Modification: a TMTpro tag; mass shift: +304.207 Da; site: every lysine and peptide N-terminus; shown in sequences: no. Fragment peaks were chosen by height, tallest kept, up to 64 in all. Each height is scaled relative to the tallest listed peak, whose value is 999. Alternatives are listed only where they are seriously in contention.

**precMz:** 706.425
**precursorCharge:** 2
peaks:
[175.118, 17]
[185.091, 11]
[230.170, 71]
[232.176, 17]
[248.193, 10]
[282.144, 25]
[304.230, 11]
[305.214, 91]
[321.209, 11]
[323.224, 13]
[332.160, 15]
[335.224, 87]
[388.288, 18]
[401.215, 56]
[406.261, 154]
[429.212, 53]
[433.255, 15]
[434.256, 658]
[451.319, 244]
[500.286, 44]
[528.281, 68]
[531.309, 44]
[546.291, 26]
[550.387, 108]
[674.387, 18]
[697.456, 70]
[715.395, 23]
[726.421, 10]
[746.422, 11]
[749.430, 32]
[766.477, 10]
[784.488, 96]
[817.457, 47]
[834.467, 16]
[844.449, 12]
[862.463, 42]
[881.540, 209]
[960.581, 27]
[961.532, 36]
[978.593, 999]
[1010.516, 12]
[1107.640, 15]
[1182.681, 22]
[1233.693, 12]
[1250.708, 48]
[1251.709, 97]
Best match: EPPSFVK
ID confidence: 99%
Mods: only the fixed ones | Molecular formula: C54[13C]14H108N10[15N]4O17 | Calculated mass: 1410.8368 Da | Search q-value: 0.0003 | Protein match: Titin (Ttn, A2ASS6) | Taxon: Mus musculus | Neutral mass: 1410.835 Da
Peak labels: {"PS internal": 185.09, "PPS internal": 282.14, "tag ion": 305.21, "PSF internal": 332.16, "a1": 406.26, "PPSF internal": 429.21, "b1": 434.26, "y1": 451.32, "PPSFV internal": 528.28, "b2": 531.31, "y2": 550.39, "y3": 697.46, "b4": 715.40, "y4-H2O": 766.48, "y4": 784.49, "a5": 834.47, "b5-H2O": 844.45, "b5": 862.46, "y5": 881.54, "y6-H2O": 960.58, "b6": 961.53, "y6": 978.59}

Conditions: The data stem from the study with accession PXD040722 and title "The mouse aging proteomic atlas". The material is from Mus musculus. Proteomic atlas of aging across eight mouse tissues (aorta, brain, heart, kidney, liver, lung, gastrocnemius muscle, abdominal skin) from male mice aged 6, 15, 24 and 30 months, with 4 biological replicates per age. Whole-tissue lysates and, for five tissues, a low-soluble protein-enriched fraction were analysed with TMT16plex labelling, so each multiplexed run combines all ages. Experimental condition: strain: C57BL/6J; genotype: wild type; mixed in run: ages 6, 15, 24 and 30 months. Enzyme used for proteolysis: trypsin. Instrument | Orbitrap Fusion Lumos.